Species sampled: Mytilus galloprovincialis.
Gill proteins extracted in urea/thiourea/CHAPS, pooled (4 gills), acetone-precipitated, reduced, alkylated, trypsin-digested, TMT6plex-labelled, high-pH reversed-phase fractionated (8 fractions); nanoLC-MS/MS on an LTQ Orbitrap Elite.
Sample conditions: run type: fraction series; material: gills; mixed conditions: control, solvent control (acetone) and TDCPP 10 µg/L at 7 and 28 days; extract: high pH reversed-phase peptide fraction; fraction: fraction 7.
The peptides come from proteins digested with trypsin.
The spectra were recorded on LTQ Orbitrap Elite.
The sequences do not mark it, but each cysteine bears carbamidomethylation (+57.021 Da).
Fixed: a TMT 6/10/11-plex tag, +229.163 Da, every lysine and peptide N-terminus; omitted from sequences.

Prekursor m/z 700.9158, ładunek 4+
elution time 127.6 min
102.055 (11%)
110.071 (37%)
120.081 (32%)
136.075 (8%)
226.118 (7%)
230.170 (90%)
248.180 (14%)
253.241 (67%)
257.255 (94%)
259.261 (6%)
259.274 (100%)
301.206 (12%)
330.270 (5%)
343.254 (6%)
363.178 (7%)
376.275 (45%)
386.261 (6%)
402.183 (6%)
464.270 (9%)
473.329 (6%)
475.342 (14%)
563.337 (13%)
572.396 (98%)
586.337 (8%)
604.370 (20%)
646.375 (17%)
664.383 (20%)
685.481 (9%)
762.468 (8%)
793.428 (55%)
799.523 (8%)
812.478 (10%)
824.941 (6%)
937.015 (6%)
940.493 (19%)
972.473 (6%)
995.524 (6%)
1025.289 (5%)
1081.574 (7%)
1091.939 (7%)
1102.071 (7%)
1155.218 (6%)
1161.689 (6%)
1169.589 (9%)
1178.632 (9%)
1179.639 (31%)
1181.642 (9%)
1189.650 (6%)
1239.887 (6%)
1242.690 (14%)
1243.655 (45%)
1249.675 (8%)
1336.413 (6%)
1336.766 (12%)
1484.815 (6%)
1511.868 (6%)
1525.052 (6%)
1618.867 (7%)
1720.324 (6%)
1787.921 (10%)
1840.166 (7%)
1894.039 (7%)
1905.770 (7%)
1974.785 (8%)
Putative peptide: AYVTEFQTLKPQHNLPVK
Posterior probability: 0.99
Modified residues: only the fixed ones
Elemental formula: C122[13C]12H213N28[15N]3O33
Intensity explained: 45%
Cleavages seen: 13 of 17
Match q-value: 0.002
Protein match: Deleted in lung and esophageal cancer protein 1 (MGAL_10B017190, A0A8B6CZ47)
Precursor neutral mass: 2799.634 Da
Order taken from the database: Q7-T8, L9-K10, P11-H13
Ions assigned: 376.275 is y1, 475.342 is y2, 572.396 is y3, 685.481 is y4, 799.523 is y5, 1161.689 is y8, 301.206 is b1, 464.270 is b2, 563.337 is b3, 664.383 is b4, 793.428 is b5, 940.493 is b6, 1169.589 is b8, 646.375 is b4-H2O, 363.178 is internal PQH, 102.055 is E immonium, 110.071 is H immonium, 120.081 is F immonium, 136.075 is Y immonium, 230.170 is cleaved tag